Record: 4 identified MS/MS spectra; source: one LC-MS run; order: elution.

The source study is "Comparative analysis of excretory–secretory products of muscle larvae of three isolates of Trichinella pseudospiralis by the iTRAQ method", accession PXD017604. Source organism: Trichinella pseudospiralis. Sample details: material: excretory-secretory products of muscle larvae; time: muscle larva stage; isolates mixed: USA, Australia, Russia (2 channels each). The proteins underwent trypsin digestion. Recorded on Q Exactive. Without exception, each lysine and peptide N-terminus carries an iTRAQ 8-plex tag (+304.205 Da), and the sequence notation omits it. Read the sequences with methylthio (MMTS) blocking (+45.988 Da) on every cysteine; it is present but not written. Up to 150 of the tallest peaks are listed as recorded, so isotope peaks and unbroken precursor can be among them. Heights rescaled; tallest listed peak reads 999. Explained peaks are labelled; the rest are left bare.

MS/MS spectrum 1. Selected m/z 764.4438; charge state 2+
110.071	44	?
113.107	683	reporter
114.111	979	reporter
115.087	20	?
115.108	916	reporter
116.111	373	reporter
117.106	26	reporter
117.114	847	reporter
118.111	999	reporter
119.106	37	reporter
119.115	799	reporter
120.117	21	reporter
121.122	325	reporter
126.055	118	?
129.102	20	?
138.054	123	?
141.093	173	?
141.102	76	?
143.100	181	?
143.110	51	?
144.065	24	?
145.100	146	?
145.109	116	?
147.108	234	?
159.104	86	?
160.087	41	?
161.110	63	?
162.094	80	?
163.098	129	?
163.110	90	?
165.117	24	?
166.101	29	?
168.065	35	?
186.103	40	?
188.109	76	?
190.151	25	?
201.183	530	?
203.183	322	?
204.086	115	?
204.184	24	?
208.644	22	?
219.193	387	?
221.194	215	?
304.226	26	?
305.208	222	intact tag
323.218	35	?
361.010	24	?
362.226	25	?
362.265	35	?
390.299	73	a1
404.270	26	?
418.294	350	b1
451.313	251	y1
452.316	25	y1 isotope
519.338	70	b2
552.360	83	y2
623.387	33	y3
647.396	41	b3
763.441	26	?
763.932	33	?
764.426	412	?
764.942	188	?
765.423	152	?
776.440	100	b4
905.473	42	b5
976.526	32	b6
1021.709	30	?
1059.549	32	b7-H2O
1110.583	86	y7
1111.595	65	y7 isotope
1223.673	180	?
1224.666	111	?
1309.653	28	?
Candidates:
1) ITQEEATK [secure]

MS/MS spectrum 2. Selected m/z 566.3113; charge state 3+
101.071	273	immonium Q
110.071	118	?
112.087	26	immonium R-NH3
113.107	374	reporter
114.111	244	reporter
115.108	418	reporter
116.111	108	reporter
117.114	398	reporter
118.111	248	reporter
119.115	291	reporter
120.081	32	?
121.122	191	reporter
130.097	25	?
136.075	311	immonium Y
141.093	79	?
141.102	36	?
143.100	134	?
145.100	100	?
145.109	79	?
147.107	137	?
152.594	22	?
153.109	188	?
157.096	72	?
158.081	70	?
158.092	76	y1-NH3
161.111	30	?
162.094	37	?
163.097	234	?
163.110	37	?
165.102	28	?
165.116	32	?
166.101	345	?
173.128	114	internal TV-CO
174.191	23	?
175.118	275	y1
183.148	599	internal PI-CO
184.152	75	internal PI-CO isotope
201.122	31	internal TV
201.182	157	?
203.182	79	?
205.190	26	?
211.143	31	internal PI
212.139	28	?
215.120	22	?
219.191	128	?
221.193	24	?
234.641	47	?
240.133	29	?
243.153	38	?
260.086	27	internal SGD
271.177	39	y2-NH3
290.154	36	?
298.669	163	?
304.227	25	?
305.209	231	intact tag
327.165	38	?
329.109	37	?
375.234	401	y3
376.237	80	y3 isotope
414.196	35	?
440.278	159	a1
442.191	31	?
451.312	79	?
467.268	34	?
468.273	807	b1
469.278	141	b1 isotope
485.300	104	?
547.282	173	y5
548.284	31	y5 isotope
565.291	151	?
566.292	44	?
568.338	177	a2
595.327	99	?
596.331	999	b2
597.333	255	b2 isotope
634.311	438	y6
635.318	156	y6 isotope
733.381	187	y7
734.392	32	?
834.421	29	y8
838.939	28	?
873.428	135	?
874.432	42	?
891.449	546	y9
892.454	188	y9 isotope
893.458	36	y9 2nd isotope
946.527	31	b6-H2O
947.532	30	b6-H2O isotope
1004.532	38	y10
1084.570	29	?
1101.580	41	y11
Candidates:
1) YQPIGTVSGDSIR [secure]

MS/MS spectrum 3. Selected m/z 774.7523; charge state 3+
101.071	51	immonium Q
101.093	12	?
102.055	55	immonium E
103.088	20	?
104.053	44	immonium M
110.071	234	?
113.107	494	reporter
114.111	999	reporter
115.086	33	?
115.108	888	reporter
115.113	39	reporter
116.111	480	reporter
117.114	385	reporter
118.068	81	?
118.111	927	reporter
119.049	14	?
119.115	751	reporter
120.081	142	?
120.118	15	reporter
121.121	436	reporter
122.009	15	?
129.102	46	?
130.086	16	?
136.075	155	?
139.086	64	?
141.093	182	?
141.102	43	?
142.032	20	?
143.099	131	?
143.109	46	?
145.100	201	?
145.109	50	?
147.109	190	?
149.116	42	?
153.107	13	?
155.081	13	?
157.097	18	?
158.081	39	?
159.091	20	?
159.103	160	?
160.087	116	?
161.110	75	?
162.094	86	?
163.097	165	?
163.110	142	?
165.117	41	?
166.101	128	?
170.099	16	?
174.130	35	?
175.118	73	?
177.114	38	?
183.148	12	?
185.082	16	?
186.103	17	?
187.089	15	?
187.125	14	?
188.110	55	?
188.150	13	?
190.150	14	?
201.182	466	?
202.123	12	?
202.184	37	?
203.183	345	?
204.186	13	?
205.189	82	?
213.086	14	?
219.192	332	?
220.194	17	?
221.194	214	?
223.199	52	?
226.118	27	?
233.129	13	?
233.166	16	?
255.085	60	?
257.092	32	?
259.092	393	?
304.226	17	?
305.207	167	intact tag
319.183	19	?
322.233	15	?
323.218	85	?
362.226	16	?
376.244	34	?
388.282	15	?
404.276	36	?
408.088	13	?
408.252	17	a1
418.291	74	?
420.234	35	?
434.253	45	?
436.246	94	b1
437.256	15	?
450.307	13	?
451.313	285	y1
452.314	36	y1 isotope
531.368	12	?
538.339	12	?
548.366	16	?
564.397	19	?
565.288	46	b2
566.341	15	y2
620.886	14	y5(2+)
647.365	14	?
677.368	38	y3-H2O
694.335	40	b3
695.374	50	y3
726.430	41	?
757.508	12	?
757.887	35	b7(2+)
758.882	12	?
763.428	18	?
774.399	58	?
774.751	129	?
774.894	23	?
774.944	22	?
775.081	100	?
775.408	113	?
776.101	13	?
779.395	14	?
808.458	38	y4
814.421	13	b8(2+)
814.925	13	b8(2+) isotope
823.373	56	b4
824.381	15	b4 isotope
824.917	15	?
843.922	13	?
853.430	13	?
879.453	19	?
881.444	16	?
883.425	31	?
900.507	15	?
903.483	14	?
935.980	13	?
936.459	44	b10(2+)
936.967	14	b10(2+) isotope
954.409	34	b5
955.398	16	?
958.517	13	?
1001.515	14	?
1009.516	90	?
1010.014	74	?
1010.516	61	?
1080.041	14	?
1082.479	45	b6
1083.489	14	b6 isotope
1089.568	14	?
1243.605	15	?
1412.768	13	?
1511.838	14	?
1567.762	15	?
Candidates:
1) MEEEMQKLEDK [probable]

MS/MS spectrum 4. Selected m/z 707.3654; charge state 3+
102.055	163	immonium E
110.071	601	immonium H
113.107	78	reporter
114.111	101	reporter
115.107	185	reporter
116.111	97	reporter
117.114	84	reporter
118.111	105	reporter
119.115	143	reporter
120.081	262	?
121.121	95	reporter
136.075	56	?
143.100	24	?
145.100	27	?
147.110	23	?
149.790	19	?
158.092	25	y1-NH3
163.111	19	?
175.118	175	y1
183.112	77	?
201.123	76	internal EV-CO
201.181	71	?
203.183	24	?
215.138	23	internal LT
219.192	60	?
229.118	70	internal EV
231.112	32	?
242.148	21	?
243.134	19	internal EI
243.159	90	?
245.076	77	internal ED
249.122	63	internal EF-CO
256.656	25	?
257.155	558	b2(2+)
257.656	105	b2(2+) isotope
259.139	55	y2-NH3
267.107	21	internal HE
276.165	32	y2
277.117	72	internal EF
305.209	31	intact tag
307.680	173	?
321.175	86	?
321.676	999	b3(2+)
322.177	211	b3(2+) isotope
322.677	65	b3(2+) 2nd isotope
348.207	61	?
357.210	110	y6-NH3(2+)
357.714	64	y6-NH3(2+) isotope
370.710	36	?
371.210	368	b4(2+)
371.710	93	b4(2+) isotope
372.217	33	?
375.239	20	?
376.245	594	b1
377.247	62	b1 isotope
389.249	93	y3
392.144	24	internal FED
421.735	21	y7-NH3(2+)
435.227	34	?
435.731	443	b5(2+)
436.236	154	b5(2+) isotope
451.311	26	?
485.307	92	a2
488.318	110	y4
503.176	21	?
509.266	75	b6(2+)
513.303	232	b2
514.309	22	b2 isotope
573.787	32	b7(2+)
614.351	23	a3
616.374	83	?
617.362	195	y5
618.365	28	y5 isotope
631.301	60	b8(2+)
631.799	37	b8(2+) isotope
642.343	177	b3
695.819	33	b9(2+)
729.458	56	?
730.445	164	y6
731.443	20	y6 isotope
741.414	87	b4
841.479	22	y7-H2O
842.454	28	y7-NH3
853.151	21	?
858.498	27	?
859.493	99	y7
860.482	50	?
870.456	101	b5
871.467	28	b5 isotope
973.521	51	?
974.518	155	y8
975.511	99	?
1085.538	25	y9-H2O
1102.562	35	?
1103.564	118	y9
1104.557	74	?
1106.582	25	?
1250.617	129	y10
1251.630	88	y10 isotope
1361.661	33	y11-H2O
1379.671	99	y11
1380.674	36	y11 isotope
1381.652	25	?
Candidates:
1) AHEVEFEDEIEVLTR [secure]